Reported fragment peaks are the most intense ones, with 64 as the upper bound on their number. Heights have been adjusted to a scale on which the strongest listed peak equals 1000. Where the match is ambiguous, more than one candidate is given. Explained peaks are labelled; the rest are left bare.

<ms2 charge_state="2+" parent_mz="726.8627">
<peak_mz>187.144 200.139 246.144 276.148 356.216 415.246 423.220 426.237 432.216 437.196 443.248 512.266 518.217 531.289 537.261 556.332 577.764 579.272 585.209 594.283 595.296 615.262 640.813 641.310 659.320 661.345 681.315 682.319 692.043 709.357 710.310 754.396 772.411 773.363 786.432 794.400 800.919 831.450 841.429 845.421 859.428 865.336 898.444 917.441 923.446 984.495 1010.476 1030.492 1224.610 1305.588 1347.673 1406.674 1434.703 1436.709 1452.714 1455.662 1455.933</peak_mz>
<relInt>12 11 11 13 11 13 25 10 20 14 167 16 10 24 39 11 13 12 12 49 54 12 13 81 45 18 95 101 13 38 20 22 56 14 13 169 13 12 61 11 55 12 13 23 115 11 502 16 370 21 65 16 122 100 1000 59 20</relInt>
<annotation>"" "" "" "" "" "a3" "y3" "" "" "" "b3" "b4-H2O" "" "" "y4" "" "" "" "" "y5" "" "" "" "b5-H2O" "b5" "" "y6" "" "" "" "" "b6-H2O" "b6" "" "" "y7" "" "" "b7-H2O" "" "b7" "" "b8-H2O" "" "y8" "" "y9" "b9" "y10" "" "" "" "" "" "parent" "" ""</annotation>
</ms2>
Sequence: DLK[+86.0368]SELSGNFEK
Chance of being right: 90%
Elemental formula: C63H101N15O24 | Theoretical neutral mass: 1451.7144 Da | Mass error: -2.4 ppm | Intensity explained: 75% | Cleavages seen: 8 of 11 | Residues the ladder does not order: D1-L2, F10-K12

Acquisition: Material from Mus musculus was analysed. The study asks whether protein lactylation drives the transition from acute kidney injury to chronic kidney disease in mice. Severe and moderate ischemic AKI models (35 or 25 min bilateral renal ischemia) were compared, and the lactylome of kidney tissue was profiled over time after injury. Conditions of this sample: material: kidney. For digestion, trypsin was used. For these measurements the instrument was timsTOF Pro. Note that fragments of known charge are reported as if singly charged.